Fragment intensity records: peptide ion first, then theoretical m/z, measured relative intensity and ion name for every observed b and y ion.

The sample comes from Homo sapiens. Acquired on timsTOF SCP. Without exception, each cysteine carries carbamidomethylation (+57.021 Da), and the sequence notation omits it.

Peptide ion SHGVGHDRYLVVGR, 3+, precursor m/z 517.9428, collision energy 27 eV
225.0982 ... 178 b2
282.1197 ... 290 b3
331.2088 ... 187 y3
431.7665 ... 404 y7²⁺
438.2096 ... 123 b5
489.2800 ... 822 y8²⁺
505.2336 ... 485 b9²⁺
543.3613 ... 146 y5
557.8094 ... 363 y9²⁺
586.3202 ... 275 y10²⁺
635.8544 ... 304 y11²⁺
660.8440 ... 345 b12²⁺
664.3651 ... 1000 y12²⁺
706.4246 ... 111 y6

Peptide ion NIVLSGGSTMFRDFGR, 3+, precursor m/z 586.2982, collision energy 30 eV
228.1343 ... 754 b2
327.2027 ... 958 b3
379.2088 ... 441 y3
440.2867 ... 771 b4
494.2358 ... 831 y4
558.7664 ... 508 y9²⁺
587.2771 ... 780 y10²⁺
615.7878 ... 1000 y11²⁺
641.3617 ... 831 b7
659.3038 ... 1000 y12²⁺
715.8459 ... 864 y13²⁺
765.3801 ... 805 y14²⁺

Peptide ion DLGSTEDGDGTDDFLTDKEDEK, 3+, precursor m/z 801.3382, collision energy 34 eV
229.1183 ... 898 b2
276.1554 ... 677 y2
286.1397 ... 623 b3
373.1718 ... 293 b4
474.2195 ... 365 b5
489.2429 ... 479 y8²⁺
562.7772 ... 605 y9²⁺
603.2620 ... 485 b6
648.3199 ... 335 y5
677.8041 ... 473 y11²⁺
718.2890 ... 395 b7
728.3279 ... 820 y12²⁺
756.8386 ... 1000 y13²⁺
763.3469 ... 886 y6
814.3521 ... 335 y14²⁺
842.8629 ... 599 y15²⁺
864.3945 ... 605 y7
900.3763 ... 623 y16²⁺
964.8976 ... 563 y17²⁺
1015.4214 ... 533 y18²⁺
1058.9375 ... 467 y19²⁺
1063.9297 ... 605 b20²⁺
1087.4482 ... 539 y20²⁺
1239.5740 ... 341 y10

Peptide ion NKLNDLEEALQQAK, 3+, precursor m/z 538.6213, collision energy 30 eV
294.1792 ... 724 y5²⁺
474.2671 ... 1000 y4
585.2991 ... 486 b5
587.3511 ... 398 y5
658.3882 ... 575 y6
698.3832 ... 646 b6
750.4069 ... 420 y13²⁺
787.4308 ... 182 y7
916.4734 ... 370 y8
956.4683 ... 138 b8

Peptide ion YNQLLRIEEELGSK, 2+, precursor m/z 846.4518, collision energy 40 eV
278.1135 ... 650 b2
291.1663 ... 854 y3
404.2504 ... 630 y4
406.1721 ... 369 b3
519.2562 ... 478 b4
533.2930 ... 1000 y5
632.3402 ... 573 b5
662.3356 ... 675 y6
788.4413 ... 318 b6
791.3781 ... 338 y7
901.5254 ... 745 b7
1030.5680 ... 268 b8
1060.5634 ... 255 y9
1159.6106 ... 618 b9
1288.6532 ... 497 b10

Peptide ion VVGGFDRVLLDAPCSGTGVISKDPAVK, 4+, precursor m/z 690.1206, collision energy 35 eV
246.1812 ... 372 y2
372.7162 ... 541 y7²⁺
414.2711 ... 858 y4
415.7296 ... 180 b8²⁺
429.2582 ... 394 y8²⁺
472.2716 ... 705 b9²⁺
478.7924 ... 618 y9²⁺
507.3031 ... 432 y10²⁺
529.2980 ... 394 y5
557.8270 ... 536 y11²⁺
586.3271 ... 563 b11²⁺
586.3377 ... 568 y12²⁺
629.8537 ... 628 y13²⁺
657.3930 ... 486 y6
709.8690 ... 104 y14²⁺
731.3835 ... 574 b7
744.4250 ... 1000 y7
750.3874 ... 596 b14²⁺
758.3954 ... 470 y15²⁺
793.9034 ... 344 b15²⁺
793.9140 ... 437 y16²⁺
830.4519 ... 404 b8
851.4274 ... 497 y17²⁺
857.5091 ... 437 y8
907.9695 ... 749 y18²⁺
943.5359 ... 465 b9
956.5775 ... 459 y9
1013.5990 ... 399 y10
1056.6200 ... 317 b10
1171.6470 ... 229 b11
1171.6681 ... 317 y12
1242.6841 ... 399 b12
1258.7002 ... 229 y13
1418.7308 ... 55 y14